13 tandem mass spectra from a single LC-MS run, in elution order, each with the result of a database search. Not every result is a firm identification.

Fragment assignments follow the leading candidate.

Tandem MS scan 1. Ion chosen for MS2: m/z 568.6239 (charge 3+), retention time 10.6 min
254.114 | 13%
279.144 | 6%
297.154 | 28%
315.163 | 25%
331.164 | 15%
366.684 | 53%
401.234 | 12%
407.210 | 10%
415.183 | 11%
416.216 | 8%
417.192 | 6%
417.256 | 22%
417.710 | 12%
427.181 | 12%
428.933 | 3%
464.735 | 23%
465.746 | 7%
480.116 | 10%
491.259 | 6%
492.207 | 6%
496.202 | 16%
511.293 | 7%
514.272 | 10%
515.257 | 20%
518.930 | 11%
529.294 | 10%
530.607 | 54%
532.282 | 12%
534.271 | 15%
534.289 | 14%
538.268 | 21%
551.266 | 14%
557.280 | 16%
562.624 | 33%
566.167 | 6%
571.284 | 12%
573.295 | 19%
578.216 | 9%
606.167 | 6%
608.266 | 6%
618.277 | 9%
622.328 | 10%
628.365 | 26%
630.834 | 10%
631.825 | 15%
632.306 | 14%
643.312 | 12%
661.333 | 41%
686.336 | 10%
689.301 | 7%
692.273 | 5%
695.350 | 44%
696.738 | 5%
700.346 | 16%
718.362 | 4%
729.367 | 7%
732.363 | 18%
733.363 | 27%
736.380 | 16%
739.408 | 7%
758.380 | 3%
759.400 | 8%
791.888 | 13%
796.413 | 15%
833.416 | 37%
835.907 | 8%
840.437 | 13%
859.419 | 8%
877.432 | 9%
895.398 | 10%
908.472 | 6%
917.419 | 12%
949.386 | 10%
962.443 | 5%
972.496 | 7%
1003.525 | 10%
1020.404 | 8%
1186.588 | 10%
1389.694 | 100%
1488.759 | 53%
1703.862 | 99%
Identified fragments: {"417.256": "y3", "532.282": "y4", "661.333": "y5", "331.164": "y5++", "732.363": "y6", "366.684": "y6++", "833.416": "y7", "1003.525": "y9", "630.834": "y11++", "1389.694": "y12", "695.350": "y12++", "1488.759": "y13", "530.607": "y14+++", "315.163": "b3", "972.496": "b9", "514.272": "y4-H2O", "515.257": "y4-NH3", "643.312": "y5-H2O", "686.336": "y12-H2O++", "736.380": "y13-NH3++", "297.154": "b3-H2O", "427.181": "b4-NH3", "562.624": "precursor-H2O+++", "1703.862": "precursor"}
Top hit: NTVEKEGLTAEDNRK [confident]
Intensity explained: 55%
Bond coverage: 10 of 14

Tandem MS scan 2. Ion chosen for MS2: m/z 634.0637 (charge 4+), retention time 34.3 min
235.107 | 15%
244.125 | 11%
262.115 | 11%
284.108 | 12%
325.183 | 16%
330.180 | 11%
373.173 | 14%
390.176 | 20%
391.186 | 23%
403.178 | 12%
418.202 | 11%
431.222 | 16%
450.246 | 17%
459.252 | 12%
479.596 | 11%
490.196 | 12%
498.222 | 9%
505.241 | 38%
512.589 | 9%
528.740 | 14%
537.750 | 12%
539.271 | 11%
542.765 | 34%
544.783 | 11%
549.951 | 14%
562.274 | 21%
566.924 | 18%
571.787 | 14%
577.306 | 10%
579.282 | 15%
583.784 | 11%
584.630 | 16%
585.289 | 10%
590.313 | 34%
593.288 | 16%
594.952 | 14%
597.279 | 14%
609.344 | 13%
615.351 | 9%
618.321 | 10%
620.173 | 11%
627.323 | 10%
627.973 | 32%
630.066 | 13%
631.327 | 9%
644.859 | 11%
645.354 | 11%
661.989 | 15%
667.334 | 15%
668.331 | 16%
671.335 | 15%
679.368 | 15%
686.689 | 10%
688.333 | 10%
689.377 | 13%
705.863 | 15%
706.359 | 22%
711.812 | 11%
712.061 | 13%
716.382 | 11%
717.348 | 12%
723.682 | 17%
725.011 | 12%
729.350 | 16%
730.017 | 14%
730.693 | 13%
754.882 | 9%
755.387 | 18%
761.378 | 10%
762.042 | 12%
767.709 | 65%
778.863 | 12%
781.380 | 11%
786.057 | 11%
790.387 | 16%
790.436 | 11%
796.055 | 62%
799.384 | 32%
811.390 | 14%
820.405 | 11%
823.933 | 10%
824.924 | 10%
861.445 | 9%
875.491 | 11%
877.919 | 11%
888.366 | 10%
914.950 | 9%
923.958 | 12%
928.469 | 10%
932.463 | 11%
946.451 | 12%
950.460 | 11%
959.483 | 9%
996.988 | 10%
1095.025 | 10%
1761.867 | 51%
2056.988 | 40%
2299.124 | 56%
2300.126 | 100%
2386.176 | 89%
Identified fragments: {"418.202": "y3", "505.241": "y4", "618.321": "y5", "861.445": "y7", "431.222": "y7++", "544.783": "y9++", "716.382": "y13++", "823.933": "y15++", "1761.867": "y16", "667.334": "y18+++", "2056.988": "y19", "729.350": "y20+++", "2299.124": "y21", "2386.176": "y22", "796.055": "y22+++", "235.107": "b2", "679.368": "y12-NH3++", "330.180": "b3-H2O", "2300.126": "y21 13C"}
Top hit: FSIEGHTDNTGSAKINDKLSQDR [confident]
Intensity explained: 34%
Bond coverage: 13 of 22

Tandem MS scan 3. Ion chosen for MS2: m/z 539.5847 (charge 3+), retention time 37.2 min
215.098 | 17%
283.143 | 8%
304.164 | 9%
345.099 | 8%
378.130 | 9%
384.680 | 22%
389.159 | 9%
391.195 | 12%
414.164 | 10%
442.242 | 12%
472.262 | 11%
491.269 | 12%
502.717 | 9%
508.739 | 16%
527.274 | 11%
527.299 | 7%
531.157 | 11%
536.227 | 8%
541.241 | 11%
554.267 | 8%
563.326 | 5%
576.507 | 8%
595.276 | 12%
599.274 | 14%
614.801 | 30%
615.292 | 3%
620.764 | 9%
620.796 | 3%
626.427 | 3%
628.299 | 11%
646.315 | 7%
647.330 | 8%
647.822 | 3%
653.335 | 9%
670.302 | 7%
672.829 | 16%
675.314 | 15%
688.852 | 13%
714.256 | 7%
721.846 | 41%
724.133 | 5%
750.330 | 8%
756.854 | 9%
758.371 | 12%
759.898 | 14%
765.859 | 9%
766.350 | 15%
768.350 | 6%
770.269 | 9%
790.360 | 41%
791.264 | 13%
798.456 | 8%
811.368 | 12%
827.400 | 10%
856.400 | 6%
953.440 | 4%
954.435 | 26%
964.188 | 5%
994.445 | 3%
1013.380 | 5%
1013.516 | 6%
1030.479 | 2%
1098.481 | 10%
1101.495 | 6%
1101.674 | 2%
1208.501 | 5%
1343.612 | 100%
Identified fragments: {"790.360": "y7", "953.440": "y8", "614.801": "y10++", "1343.612": "y11", "721.846": "y12++", "827.400": "b7", "756.854": "y13-NH3++", "646.315": "b6-H2O", "554.267": "int. DKFY"}
Top hit: SSVDKFYDNDDLAK [probable]
Intensity explained: 32%
Bond coverage: 5 of 13

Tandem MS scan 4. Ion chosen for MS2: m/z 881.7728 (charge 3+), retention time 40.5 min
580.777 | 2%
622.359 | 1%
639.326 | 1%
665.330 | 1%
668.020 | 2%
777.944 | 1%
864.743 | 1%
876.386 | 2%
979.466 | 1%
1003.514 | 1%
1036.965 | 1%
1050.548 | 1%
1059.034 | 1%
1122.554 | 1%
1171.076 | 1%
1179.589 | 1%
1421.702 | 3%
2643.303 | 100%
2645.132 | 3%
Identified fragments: {"1122.554": "y19++", "665.330": "b6", "1050.548": "b10", "1421.702": "b13", "1003.514": "b18++", "1171.076": "b21++", "2643.303": "precursor"}
Top hit: NTALQHSQAVNKEWGNVQTAYQR [probable]
Intensity explained: 86%
Bond coverage: 6 of 22

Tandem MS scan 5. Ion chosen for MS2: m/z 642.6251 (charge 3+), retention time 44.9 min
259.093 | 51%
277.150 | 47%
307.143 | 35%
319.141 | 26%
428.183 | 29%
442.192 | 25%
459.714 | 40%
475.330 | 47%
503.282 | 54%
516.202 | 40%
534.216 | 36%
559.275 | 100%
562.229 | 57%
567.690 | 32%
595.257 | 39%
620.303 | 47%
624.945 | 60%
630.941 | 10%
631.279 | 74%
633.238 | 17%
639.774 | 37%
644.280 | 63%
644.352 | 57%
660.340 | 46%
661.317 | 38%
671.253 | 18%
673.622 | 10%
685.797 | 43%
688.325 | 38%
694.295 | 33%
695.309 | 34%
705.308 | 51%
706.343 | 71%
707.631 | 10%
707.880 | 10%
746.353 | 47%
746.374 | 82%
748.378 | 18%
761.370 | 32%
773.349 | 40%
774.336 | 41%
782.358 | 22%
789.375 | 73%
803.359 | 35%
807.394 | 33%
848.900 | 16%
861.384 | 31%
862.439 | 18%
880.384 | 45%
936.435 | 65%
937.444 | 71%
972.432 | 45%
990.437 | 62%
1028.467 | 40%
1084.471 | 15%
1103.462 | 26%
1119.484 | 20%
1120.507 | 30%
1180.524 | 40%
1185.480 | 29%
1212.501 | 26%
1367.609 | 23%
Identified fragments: {"503.282": "y4", "746.374": "y6", "861.384": "y7", "990.437": "y8", "1119.484": "y9", "1367.609": "y11", "559.275": "b5", "706.343": "b6", "807.394": "b7", "936.435": "b8", "972.432": "y8-H2O", "428.183": "b4-H2O", "688.325": "b6-H2O", "789.375": "b7-H2O", "459.714": "b8-H2O++", "937.444": "b8 13C"}
Top hit: SKDDIFTEEDNELNEK [probable]
Intensity explained: 34%
Bond coverage: 7 of 15

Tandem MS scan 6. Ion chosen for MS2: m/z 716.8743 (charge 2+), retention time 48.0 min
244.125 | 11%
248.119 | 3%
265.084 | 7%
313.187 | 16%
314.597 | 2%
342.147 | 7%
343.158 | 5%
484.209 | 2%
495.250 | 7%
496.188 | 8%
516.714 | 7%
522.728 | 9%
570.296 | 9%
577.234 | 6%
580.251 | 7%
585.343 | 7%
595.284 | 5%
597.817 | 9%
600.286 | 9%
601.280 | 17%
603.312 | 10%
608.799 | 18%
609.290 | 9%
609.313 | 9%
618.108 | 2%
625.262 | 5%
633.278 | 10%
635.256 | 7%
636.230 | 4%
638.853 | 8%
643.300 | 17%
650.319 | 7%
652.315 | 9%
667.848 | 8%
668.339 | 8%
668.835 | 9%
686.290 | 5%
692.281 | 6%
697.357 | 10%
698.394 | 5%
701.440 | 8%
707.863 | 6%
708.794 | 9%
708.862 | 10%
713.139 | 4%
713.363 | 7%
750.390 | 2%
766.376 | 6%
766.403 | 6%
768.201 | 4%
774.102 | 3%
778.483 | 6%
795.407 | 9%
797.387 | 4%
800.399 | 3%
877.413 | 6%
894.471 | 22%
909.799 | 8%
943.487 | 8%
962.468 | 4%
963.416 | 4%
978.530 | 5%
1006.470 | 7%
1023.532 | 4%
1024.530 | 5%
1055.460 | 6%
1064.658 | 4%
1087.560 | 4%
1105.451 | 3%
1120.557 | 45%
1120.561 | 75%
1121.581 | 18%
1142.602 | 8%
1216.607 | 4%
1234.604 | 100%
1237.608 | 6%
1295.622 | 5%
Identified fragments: {"766.403": "y7", "1120.561": "y10", "1234.604": "y11", "313.187": "b3", "795.407": "b7", "894.471": "b8", "1006.470": "y9-NH3", "1216.607": "y11-H2O", "608.799": "y11-H2O++", "609.290": "y11-NH3++", "650.319": "b6-NH3", "707.863": "precursor-H2O++"}
Top hit: VVNPEQQVSASFK [probable]
Intensity explained: 37%
Bond coverage: 5 of 12

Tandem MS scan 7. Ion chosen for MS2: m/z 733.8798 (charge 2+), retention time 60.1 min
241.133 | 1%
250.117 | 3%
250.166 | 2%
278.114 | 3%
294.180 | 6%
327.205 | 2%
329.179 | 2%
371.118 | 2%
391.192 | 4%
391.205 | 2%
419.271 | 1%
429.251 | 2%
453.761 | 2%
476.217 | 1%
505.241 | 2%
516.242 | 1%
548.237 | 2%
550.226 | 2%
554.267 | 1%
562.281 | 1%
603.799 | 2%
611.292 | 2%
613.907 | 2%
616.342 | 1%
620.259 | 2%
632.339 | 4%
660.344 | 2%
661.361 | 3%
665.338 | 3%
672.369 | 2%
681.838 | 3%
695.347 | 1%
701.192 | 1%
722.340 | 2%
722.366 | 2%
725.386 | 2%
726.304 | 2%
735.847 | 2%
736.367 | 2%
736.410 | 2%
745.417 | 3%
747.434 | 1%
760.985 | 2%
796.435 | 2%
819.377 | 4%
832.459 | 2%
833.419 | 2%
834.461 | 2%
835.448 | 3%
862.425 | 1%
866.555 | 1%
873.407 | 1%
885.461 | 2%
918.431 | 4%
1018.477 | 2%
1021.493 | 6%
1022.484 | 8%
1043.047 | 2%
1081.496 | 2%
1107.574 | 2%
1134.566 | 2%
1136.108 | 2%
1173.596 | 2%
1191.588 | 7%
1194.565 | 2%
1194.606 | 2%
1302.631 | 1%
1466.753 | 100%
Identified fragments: {"294.180": "y2", "722.340": "y6", "1021.493": "y9", "1134.566": "y10", "1191.588": "y11", "660.344": "y12++", "632.339": "b6", "745.417": "b7", "832.459": "b8", "1173.596": "b11", "429.251": "b4-NH3", "1302.631": "b12-H2O", "1466.753": "precursor"}
Top hit: FKGLGEISPDEFK [confident]
Intensity explained: 54%
Bond coverage: 8 of 12

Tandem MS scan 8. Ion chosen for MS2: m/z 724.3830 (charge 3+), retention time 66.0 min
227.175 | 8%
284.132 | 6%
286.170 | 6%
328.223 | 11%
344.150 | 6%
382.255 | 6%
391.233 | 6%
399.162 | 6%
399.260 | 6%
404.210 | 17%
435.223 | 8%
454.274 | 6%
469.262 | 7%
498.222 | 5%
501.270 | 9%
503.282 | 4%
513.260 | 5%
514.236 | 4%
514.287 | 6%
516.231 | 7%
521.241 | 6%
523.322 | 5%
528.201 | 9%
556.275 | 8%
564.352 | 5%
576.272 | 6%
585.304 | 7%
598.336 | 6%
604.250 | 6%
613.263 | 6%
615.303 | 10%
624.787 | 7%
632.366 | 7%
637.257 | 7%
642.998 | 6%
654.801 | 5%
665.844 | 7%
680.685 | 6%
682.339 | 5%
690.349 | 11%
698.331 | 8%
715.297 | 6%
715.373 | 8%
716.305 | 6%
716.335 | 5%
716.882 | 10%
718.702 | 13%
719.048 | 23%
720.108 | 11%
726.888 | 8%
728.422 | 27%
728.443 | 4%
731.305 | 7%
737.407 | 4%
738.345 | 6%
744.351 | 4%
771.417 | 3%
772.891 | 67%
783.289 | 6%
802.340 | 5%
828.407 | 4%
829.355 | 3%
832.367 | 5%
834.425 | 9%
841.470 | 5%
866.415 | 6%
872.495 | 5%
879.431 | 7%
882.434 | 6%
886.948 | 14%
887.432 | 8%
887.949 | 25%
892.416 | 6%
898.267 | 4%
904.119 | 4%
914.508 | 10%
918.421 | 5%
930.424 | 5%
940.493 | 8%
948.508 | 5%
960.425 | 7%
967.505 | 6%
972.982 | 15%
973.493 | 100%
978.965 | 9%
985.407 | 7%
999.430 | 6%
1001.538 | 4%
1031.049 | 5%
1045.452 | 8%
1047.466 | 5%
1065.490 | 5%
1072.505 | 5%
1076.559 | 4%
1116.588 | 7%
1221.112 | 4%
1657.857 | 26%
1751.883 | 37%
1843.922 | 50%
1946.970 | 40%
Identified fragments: {"404.210": "y3", "503.282": "y4", "728.422": "y6", "914.508": "y7", "1001.538": "y8", "501.270": "y8++", "665.844": "y11++", "715.373": "y12++", "772.891": "y13++", "1657.857": "y14", "886.948": "y15++", "1843.922": "y16", "972.982": "y17++", "227.175": "b2", "328.223": "b3", "399.260": "b4", "514.287": "b5", "841.470": "b8", "718.702": "precursor-NH3+++"}
Top hit: LLTADIDVTNNSWPKVEQK [confident]
Intensity explained: 31%
Bond coverage: 12 of 18

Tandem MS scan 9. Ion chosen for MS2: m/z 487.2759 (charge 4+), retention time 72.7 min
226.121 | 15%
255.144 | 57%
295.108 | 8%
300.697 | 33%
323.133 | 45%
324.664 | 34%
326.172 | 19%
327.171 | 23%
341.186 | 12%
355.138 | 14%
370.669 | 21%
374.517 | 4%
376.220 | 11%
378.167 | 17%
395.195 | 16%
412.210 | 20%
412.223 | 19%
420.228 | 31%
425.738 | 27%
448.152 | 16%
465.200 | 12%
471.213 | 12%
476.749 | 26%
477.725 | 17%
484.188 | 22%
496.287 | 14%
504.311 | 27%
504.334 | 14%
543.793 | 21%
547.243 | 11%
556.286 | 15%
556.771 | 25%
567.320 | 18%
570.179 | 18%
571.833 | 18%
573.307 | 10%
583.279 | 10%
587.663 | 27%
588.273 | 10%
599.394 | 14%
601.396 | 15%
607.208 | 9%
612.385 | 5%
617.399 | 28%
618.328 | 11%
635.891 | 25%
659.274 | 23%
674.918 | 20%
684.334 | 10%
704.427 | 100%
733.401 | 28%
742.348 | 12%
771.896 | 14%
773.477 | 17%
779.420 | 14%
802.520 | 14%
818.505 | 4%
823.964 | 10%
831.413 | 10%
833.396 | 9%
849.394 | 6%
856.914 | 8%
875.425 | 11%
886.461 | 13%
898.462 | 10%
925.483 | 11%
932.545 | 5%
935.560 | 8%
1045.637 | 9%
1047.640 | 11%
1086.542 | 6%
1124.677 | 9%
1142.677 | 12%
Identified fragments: {"504.311": "y4", "617.399": "y5", "704.427": "y6", "932.545": "y8", "1045.637": "y9", "1142.677": "y10", "571.833": "y10++", "635.891": "y11++", "823.964": "y14++", "599.394": "y5-H2O", "1124.677": "y10-H2O", "659.274": "b5-NH3", "556.286": "b9-H2O++", "556.771": "b9-NH3++", "326.172": "int. PLD"}
Top hit: WLFDNKPLDISLTQKK [confident]
Intensity explained: 26%
Bond coverage: 8 of 15

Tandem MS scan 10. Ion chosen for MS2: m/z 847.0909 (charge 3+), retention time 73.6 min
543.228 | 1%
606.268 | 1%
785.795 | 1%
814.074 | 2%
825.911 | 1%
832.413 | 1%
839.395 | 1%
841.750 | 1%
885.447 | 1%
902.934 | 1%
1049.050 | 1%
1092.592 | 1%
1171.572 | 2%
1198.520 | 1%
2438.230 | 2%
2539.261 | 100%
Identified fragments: {"1049.050": "y17++", "2438.230": "y20", "1198.520": "b10", "902.934": "b15++", "2539.261": "precursor"}
Top hit: TPEDTIFHQELHDLQLQYVGR [possible]

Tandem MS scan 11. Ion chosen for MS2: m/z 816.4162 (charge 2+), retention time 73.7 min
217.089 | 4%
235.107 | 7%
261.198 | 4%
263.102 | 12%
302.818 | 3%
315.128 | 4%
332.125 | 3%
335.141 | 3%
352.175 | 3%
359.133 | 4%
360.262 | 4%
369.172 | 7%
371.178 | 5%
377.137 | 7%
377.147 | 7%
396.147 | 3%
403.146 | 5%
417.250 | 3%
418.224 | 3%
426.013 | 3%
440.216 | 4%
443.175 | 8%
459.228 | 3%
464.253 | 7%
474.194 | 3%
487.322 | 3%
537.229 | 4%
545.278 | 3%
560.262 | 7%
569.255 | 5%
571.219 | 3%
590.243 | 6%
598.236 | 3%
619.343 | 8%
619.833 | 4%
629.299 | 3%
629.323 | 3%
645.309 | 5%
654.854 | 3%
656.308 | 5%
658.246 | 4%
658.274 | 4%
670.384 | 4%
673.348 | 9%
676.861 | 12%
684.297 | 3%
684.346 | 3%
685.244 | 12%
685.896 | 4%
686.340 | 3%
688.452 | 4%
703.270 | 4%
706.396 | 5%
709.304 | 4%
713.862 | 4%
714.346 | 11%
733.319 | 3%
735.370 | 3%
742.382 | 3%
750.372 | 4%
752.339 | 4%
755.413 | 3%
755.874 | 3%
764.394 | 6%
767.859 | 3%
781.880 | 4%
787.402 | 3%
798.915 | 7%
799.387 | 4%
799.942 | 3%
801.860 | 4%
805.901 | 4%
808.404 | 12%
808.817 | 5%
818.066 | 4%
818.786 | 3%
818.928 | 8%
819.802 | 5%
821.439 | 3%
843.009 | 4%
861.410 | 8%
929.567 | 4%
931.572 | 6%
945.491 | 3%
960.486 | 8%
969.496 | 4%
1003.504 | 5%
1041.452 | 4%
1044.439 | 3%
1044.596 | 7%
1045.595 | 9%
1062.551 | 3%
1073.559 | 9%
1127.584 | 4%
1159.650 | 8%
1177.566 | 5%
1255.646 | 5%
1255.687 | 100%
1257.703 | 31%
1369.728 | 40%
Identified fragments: {"487.322": "y4", "929.567": "y8", "1044.596": "y9", "1255.687": "y11", "1369.728": "y12", "263.102": "b2", "377.147": "b3", "474.194": "b4", "703.270": "b6", "619.343": "y11-H2O++", "619.833": "y11-NH3++", "676.861": "y12-NH3++", "359.133": "b3-H2O", "571.219": "b5-NH3", "235.107": "a2", "440.216": "int. PNDI", "569.255": "int. PNDIE", "1045.595": "y9 13C"}
Top hit: DFNPNDIESIQVLK [probable]
Intensity explained: 37%
Bond coverage: 6 of 13
Probably co-isolated: ASSSQVLVFSYIGM[Oxidation]K, charge 2, m/z 816.92; its peaks: y4 464.253, b7 673.348, y6 714.346, y8 960.486

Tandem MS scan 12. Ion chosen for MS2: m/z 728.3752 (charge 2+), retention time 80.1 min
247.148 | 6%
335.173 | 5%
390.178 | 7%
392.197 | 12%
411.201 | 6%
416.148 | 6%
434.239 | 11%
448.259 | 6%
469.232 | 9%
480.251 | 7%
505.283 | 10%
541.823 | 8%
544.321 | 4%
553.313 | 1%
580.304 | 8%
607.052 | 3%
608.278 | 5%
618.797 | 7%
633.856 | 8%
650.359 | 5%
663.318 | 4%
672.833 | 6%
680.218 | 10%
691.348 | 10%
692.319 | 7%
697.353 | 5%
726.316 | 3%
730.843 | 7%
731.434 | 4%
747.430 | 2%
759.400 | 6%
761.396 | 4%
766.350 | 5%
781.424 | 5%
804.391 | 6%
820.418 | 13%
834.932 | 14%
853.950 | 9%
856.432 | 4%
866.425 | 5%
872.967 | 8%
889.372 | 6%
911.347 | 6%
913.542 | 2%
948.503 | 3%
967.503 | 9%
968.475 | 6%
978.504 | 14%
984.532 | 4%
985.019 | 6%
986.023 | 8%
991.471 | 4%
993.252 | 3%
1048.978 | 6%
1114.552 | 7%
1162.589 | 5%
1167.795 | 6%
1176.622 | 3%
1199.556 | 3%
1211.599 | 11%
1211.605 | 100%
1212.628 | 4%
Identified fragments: {"820.418": "y7", "967.503": "y8", "1114.552": "y9", "1211.605": "y10", "663.318": "y11-NH3++", "804.391": "b6-H2O", "392.197": "int. PFF"}
Top hit: IMPFFWSEIASK [probable]
Intensity explained: 31%
Bond coverage: 4 of 11

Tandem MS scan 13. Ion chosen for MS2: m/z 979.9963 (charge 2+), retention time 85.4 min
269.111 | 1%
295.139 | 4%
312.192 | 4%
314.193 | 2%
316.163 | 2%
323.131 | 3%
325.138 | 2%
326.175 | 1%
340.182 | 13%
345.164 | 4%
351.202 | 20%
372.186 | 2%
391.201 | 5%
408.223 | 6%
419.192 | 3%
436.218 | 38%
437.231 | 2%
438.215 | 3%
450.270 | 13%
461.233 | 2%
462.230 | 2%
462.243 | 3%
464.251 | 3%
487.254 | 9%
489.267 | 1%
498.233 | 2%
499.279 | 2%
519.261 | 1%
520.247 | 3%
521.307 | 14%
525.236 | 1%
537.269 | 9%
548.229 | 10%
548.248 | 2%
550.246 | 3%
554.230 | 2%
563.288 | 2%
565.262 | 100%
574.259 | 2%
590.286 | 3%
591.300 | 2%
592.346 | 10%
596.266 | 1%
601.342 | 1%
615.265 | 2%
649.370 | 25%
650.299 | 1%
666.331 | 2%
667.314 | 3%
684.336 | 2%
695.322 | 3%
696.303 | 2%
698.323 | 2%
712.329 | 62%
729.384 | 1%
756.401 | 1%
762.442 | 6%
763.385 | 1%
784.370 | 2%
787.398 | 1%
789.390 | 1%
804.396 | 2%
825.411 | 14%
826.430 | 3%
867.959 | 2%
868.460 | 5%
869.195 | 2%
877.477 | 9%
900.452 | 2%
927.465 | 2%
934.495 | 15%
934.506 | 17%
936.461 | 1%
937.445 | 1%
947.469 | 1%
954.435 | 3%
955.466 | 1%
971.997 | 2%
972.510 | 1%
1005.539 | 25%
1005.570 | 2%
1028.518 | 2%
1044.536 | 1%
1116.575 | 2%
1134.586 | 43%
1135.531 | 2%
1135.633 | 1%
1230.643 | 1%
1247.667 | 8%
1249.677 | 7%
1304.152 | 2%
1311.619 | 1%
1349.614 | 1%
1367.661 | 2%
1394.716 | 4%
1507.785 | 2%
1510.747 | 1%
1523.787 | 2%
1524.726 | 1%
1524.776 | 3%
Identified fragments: {"351.202": "y3", "450.270": "y4", "521.307": "y5", "592.346": "y6", "649.370": "y7", "762.442": "y8", "877.477": "y9", "934.495": "y10", "1005.539": "y11", "1134.586": "y12", "1247.667": "y13", "1394.716": "y14", "1523.787": "y15", "323.131": "b3", "436.218": "b4", "565.262": "b5", "712.329": "b6", "825.411": "b7", "1367.661": "b13", "1116.575": "y12-H2O", "1230.643": "y13-NH3", "419.192": "b4-NH3", "548.229": "b5-NH3", "936.461": "b8-H2O", "937.445": "b8-NH3", "1349.614": "b13-H2O", "295.139": "a3", "408.223": "a4", "537.269": "a5", "684.336": "a6", "487.254": "int. PIEF", "729.384": "int. PIEFIE"}
Top hit: [Gln->pyro-Glu]-QNPIEFIEAGDIGAAVGFK [confident]
Intensity explained: 73%
Bond coverage: 14 of 18

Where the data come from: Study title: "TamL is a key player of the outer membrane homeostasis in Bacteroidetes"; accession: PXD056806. The sample material stems from Flavobacterium johnsoniae. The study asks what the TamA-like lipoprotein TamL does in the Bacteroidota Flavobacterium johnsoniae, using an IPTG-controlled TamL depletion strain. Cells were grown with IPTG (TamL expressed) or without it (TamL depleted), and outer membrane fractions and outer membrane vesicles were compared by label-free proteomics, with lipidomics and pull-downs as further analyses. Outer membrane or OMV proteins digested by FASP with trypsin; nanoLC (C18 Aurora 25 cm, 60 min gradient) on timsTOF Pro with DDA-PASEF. Experimental condition: medium: CYE medium. Digested with trypsin. Mass spectrometer used: timsTOF Pro.